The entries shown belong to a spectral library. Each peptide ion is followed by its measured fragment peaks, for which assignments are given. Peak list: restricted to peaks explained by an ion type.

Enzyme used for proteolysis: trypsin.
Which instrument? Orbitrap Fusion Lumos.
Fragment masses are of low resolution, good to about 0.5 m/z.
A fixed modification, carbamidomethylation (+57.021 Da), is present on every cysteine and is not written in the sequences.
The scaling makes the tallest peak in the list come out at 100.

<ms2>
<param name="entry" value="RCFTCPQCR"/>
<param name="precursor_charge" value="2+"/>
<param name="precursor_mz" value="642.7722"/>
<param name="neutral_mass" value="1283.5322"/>
<mz>120.04 175.17 300.12 318.16 335.17 411.19 436.27 543.20 560.24 565.32 634.24 725.23 821.35 922.41 968.56</mz>
<relInt>2 6 14 12 6 3 3 11 17 7 100 15 19 8 2</relInt>
<label>"imm F" "y1" "b2-NH3" "y2-NH3" "y2" "y6 2+" "a3" "y4-NH3" "y4" "b4" "precursor-H2O 2+" "b5" "y6" "a7" "y7"</label>
</ms2>
Assignment confidence: 99%

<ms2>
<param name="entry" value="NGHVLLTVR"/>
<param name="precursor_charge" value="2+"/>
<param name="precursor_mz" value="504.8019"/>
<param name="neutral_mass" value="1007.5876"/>
<mz>110.10 158.10 175.12 274.23 292.14 309.15 375.24 380.19 391.21 408.15 419.21 488.31 584.31 601.35 700.45 701.33 735.41 837.44 838.41</mz>
<relInt>32 4 20 7 17 35 10 6 6 11 29 28 4 100 86 4 3 10 7</relInt>
<label>"imm H" "y1-NH3" "y1" "y2" "b3-NH3" "b3" "y3" "a4" "b4-NH3" "b4" "y7 2+" "y4" "y5-NH3" "y5" "y6" "y6 13C" "b7" "y7" "y7 13C"</label>
</ms2>
Assignment confidence: 99%

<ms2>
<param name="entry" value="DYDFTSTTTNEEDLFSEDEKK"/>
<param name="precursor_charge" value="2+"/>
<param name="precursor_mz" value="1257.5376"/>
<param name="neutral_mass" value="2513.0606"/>
<mz>120.12 129.09 136.00 147.12 251.10 275.29 279.08 386.26 394.09 395.05 404.19 519.38 541.19 624.29 630.39 642.12 648.23 649.26 711.37 717.23 718.37 735.25 736.20 812.33 882.40 883.40</mz>
<relInt>19 22 12 5 56 14 40 10 100 29 12 14 14 14 7 8 18 7 6 4 6 37 20 5 26 11</relInt>
<label>"imm F" "y1-H2O" "imm Y" "y1" "a2" "y2" "b2" "y3-H2O" "b3" "b3 13C" "y3" "y4" "b4" "b5-H2O" "y5-H2O" "b5" "y5" "y5 13C" "b6-H2O" "y6-H2O" "y6-NH3" "y6" "y6 13C" "b7-H2O" "y7" "y7 13C"</label>
</ms2>
Assignment confidence: 99%

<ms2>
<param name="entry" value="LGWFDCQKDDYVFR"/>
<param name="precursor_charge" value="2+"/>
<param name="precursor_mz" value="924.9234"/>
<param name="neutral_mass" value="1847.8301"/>
<mz>120.04 136.18 159.00 175.11 322.21 357.18 358.08 471.71 476.31 584.29 615.92 619.16 699.32 700.25 747.09 814.32 840.33</mz>
<relInt>16 8 100 21 14 22 6 5 5 52 18 7 33 15 37 23 10</relInt>
<label>"imm F" "imm Y" "imm W" "y1" "y2" "b3" "b3 13C" "y7 2+" "a4" "y4" "y9 2+" "b5" "y5" "y5 13C" "y11 2+" "y6" "y12 2+"</label>
</ms2>
Assignment confidence: 99%